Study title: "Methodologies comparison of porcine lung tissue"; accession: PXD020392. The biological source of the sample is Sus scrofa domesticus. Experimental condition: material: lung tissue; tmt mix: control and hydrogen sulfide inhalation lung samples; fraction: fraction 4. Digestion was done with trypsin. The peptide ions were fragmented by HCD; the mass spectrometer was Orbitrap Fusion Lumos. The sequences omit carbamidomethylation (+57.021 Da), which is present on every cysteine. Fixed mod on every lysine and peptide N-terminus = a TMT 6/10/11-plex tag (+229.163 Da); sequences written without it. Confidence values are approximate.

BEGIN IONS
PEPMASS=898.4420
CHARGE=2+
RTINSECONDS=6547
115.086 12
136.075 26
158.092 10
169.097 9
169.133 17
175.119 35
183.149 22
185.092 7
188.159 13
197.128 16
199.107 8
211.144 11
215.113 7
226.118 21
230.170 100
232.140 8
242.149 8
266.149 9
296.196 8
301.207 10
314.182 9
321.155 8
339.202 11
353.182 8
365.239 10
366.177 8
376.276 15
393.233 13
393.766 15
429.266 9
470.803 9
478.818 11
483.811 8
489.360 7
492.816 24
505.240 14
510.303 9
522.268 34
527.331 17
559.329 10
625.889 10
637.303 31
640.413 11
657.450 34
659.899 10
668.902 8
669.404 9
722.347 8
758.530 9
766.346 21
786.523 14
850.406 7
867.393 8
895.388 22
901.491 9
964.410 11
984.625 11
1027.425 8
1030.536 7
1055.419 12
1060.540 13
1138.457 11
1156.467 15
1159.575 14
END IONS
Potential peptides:
* YEDEECTLPVVGR (prob. 0.99)
Modified residues: only the fixed ones; Bonds covered: 9 of 12; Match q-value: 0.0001; Observed mass: 1794.869 Da; Stretches of unproven order: E2-D3, P9-V11
Peak identities:
230.170: intact tag
175.119: y1
637.303: b3
136.075: imm. Y
895.388: b5
766.346: b4
527.331: y5
1156.467: b7
1159.575: y10
393.233: b1
1055.419: b6
1138.457: b7-H2O
640.413: y6
158.092: y1-NH3
365.239: a1
510.303: y5-NH3
901.491: y8
314.182: y3-NH3
1027.425: a6
296.196: internal-PVV
867.393: a5
232.140: y2
215.113: y2-NH3
1030.536: y9
Another precursor seems to contribute: AQKPTPPASPTPQPAPERPPSSPVYEDAAPLQAEPSYR, charge 5, m/z 897.47; its peaks: b2 429.266, y4 522.268, y6 722.347, b3 786.523, y7 850.406, b5 984.625, y9 1060.540